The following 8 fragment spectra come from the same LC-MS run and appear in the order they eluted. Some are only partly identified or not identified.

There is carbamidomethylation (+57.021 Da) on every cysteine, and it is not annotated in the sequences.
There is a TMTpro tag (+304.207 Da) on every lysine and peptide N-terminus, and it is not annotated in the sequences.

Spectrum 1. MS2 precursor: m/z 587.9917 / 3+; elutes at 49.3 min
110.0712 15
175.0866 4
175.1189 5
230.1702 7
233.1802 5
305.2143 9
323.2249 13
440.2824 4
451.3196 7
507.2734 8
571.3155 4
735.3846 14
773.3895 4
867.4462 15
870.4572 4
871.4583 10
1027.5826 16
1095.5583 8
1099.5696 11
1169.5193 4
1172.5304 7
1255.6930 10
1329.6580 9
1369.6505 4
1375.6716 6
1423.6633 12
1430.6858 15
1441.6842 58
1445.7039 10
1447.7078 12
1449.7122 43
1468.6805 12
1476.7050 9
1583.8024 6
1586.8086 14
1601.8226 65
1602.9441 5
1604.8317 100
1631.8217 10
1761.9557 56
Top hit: unassigned

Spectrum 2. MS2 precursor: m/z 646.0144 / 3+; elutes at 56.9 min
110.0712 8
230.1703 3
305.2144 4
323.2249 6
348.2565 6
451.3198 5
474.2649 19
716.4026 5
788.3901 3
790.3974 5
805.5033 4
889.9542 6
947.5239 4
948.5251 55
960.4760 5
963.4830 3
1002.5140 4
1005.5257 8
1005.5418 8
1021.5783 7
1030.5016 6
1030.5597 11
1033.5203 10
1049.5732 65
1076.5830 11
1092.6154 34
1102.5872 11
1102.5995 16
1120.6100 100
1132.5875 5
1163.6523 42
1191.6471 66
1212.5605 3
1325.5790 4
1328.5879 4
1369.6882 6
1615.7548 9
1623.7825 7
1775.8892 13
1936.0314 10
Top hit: not identified

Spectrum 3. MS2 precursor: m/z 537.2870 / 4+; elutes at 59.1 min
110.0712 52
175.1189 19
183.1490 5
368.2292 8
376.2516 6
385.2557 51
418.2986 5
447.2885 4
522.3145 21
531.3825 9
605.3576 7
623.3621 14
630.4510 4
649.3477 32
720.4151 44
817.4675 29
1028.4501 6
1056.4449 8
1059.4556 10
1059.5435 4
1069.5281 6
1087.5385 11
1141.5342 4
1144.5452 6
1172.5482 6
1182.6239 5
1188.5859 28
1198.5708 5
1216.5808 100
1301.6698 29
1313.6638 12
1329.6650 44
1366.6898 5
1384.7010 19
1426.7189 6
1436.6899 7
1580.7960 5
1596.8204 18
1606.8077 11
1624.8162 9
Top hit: AASDIAMTELPPTHPIR + a sodium ion in place of a proton (+21.982 Da) (site open) (confidence 0.90)
Protein match: 14-3-3 protein epsilon (Ywhae, P62260)
Peaks accounted for:
| m/z | ion |
|---|---|
| 175.1189 | y1+ |
| 385.2557 | y3+ |
| 522.3145 | y4+ |
| 623.3621 | y5+ |
| 720.4151 | y6+ |
| 817.4675 | y7+ |
| 1182.6239 | y10+ |
| 1313.6638 | y11+ |
| 1384.7010 | y12+ |
| 376.2516 | b1+ |
| 447.2885 | b2+ |
| 649.3477 | b4+ |
| 1216.5808 | b9+ |
| 1329.6650 | b10+ |
| 1426.7189 | b11+ |
| 1624.8162 | b13+ |
| 368.2292 | y3-NH3+ |
| 605.3576 | y5-H2O+ |
| 1366.6898 | y12-H2O+ |
| 1198.5708 | b9-H2O+ |
| 1606.8077 | b13-H2O+ |
| 1188.5859 | a9+ |
| 1301.6698 | a10+ |
| 1596.8204 | a13+ |
| 110.0712 | imm. H |

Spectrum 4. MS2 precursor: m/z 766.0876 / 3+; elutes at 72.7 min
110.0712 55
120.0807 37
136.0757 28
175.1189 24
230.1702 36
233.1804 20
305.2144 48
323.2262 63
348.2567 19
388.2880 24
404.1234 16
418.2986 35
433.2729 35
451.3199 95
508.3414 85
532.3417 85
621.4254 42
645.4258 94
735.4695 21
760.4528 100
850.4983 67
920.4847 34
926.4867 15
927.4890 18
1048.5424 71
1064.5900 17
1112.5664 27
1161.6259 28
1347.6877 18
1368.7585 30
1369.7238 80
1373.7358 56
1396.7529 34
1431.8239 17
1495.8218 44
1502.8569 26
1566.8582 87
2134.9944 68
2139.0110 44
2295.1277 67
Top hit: QVIDCQLADVN(+0.98)NLGK (confidence 0.95)
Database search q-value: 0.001
Protein match: Cytosol aminopeptidase (Lap3, Q68FS4)
Peaks accounted for:
| m/z | ion |
|---|---|
| 451.3199 | y1+ |
| 508.3414 | y2+ |
| 621.4254 | y3+ |
| 735.4695 | y4+ |
| 850.4983 | y5+ |
| 1064.5900 | y7+ |
| 433.2729 | b1+ |
| 532.3417 | b2+ |
| 645.4258 | b3+ |
| 760.4528 | b4+ |
| 920.4847 | b5+ |
| 1048.5424 | b6+ |
| 1161.6259 | b7+ |
| 1347.6877 | b9+ |
| 404.1234 | DCQ internal |
| 305.2144 | cleaved tag |

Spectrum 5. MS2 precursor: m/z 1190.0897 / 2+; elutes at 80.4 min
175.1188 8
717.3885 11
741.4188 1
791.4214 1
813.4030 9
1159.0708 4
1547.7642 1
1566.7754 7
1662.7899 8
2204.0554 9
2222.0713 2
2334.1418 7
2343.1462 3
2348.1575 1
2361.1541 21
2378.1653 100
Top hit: GTGGVDTAATGSVFDISNLDR with a sodium ion in place of a proton (+21.982 Da); the site is not settled (confidence 0.40)
Peaks accounted for:
| m/z | ion |
|---|---|
| 175.1188 | y1+ |
| 717.3885 | y6+ |
| 1566.7754 | y15+ |
| 813.4030 | b6+ |
| 1547.7642 | b14+ |
| 1662.7899 | b15+ |

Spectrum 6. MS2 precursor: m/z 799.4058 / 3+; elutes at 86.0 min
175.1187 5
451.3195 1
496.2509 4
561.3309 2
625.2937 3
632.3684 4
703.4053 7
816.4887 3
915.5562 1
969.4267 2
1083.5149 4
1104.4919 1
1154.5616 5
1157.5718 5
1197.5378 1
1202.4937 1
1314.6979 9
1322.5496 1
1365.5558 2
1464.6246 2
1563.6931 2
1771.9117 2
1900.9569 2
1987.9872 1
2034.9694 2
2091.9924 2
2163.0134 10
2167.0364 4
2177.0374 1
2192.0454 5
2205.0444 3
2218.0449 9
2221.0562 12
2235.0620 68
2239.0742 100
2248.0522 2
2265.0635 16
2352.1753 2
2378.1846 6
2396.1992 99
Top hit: GAQAAIVVYDITNEESFSR and a sodium ion in place of a proton (+21.982 Da), position not fixed by the fragments (confidence 0.40)
Peaks accounted for:
| m/z | ion |
|---|---|
| 175.1187 | y1+ |
| 496.2509 | y4+ |
| 625.2937 | y5+ |
| 969.4267 | y8+ |
| 2034.9694 | y18+ |
| 561.3309 | b3+ |
| 632.3684 | b4+ |
| 703.4053 | b5+ |
| 816.4887 | b6+ |
| 915.5562 | b7+ |
| 1314.6979 | b10+ |
| 1771.9117 | b14+ |
| 1900.9569 | b15+ |
| 1987.9872 | b16+ |
| 1202.4937 | y10-NH3+ |
| 1365.5558 | y11-NH3+ |
| 1464.6246 | y12-NH3+ |
| 1563.6931 | y13-NH3+ |
| 2205.0444 | b18-NH3+ |
| 2396.1992 | precursor+ |

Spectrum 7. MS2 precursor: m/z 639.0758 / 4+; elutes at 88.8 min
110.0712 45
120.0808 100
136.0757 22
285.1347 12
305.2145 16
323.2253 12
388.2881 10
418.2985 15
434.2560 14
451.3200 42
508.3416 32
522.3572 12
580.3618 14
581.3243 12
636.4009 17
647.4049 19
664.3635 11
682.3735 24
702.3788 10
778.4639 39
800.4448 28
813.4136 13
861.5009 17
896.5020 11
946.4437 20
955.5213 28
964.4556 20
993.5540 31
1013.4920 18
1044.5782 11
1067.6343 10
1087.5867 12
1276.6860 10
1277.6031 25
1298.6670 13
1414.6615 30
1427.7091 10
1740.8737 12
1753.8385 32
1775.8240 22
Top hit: EFTMAEIEHFVDPTEK, carrying a sodium ion in place of a proton (+21.982 Da) at an undetermined site (confidence 0.90)
Protein match: Glycine--tRNA ligase (Gars1, Q5I0G4)
Peaks accounted for:
| m/z | ion |
|---|---|
| 451.3200 | y1+ |
| 580.3618 | y2+ |
| 778.4639 | y4+ |
| 1276.6860 | y8+ |
| 1427.7091 | y9+ |
| 1740.8737 | y12+ |
| 434.2560 | b1+ |
| 581.3243 | b2+ |
| 682.3735 | b3+ |
| 813.4136 | b4+ |
| 1013.4920 | b6+ |
| 1277.6031 | b8+ |
| 1414.6615 | b9+ |
| 1775.8240 | b12+ |
| 664.3635 | b3-H2O+ |
| 285.1347 | HF internal |
| 110.0712 | imm. H |
| 120.0808 | imm. F |
| 305.2145 | cleaved tag |

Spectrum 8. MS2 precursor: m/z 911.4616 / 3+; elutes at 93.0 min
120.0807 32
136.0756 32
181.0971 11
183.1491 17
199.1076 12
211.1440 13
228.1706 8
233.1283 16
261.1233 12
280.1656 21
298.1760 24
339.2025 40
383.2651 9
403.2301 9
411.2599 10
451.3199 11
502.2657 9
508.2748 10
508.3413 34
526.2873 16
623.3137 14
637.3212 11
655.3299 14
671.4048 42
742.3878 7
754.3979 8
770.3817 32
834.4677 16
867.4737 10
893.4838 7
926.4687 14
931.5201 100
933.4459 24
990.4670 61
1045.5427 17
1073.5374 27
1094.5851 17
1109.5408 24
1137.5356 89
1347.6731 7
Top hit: GM(+15.99)GGFYGFPLQYYPYYGK (confidence 0.99)
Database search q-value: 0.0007
Protein match: Sodium/potassium-transporting ATPase subunit beta-1 (Atp1b1, P07340)
Peaks accounted for:
| m/z | ion |
|---|---|
| 451.3199 | y1+ |
| 508.3413 | y2+ |
| 671.4048 | y3+ |
| 834.4677 | y4+ |
| 931.5201 | y5+ |
| 1094.5851 | y6+ |
| 623.3137 | b4+ |
| 770.3817 | b5+ |
| 933.4459 | b6+ |
| 990.4670 | b7+ |
| 1137.5356 | b8+ |
| 1347.6731 | b10+ |
| 926.4687 | b7-CH4SO+ |
| 1073.5374 | b8-CH4SO+ |
| 742.3878 | a5+ |
| 1109.5408 | a8+ |
| 183.1491 | PL-CO internal |
| 211.1440 | PL internal |
| 233.1283 | YP-CO internal |
| 261.1233 | YP internal |
| 339.2025 | PLQ internal |
| 502.2657 | PLQY internal |
| 120.0807 | imm. F |
| 136.0756 | imm. Y |

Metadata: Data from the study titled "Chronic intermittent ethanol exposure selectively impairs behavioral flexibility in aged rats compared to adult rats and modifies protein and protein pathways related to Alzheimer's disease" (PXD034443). Species sampled: Rattus norvegicus. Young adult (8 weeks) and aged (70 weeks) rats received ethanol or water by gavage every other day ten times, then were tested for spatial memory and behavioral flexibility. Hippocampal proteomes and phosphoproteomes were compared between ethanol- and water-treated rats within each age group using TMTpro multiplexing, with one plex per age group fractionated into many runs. The sample: material: hippocampus; time: aged (70 weeks old at start); tmt mix: ethanol gavage and water gavage rats; fraction: 20. Digestion was done with trypsin. Measurements were performed with Q Exactive HF as the instrument.